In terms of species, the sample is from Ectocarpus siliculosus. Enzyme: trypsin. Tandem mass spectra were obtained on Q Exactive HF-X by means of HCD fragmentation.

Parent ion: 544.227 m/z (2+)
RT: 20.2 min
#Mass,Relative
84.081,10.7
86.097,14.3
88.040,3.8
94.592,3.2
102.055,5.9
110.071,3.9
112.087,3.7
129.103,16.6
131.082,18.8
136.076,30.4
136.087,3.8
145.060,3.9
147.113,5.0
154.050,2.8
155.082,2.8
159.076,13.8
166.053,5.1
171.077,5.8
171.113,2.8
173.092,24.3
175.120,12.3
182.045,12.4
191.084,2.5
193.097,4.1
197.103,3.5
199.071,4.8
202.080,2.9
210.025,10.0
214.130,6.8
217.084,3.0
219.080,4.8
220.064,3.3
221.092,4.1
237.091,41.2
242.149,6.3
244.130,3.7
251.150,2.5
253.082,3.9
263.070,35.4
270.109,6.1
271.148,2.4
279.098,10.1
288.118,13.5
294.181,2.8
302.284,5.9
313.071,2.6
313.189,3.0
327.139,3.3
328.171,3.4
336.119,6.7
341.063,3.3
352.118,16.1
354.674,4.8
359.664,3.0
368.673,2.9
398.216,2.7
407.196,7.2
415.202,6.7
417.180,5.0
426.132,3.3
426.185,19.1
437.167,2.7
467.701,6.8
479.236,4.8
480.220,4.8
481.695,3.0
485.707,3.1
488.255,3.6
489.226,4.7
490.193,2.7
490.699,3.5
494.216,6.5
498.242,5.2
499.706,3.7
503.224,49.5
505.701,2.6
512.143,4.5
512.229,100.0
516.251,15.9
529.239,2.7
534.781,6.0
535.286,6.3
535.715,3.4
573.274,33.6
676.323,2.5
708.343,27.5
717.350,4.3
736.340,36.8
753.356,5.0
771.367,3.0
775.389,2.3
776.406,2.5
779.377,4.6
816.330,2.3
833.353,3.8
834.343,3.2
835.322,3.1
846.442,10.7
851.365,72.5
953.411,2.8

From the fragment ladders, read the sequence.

The precursor appears at m/z 544.227 with charge 2+; its neutral mass is 1086.439 Da.

b series, read from the N-terminus, beginning at a proton (1.007):
b2 214.130: +213.123 = a gap consistent with G + R, or N + V
b3 271.148: +57.018 = G
b4 328.171: +57.023 = G
b5 415.202: +87.031 = S
b6 516.251: +101.049 = T
b7 573.274: +57.023 = G
b8 736.340: +163.066 = Y
b9 851.365: +115.025 = D
End of the b ladder to MH+ - H2O: 218.07 = a gap consistent with A + M(+15.99), or M + S

Sequence with mass gaps: <213.123>GGSTGYD<218.07>.

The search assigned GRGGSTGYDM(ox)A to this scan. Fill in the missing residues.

213.123 Da is GR, whose residues add up to 213.123.
218.07 Da is M(ox)A, whose residues add up to 218.073.
Total: 1086.440 Da calculated, 1086.439 Da from the precursor.

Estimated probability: 0.99
Ions assigned:
88.040 → D immonium
112.087 → R-NH3 immonium
136.076 → Y immonium
173.092 → y2-CH4SO
197.103 → b2-NH3
202.080 → internal GGS
214.130 → b2
219.080 → y2-H2O
237.091 → y2
271.148 → b3
288.118 → y3-CH4SO
328.171 → b4
336.119 → internal GYD
352.118 → y3
359.664 → b8-H2O(2+)
368.673 → b8(2+)
415.202 → b5
417.180 → b9-H2O(2+)
426.132 → internal YDM(ox)
426.185 → b9(2+)
437.167 → internal TGYD
488.255 → a6
490.699 → b10-H2O(2+)
498.242 → b6-H2O
499.706 → b10(2+)
512.229 → prec-CH4SO(2+)
516.251 → b6
535.715 → prec-NH3(2+)
573.274 → b7
708.343 → a8
736.340 → b8
833.353 → b9-H2O
834.343 → b9-NH3
851.365 → b9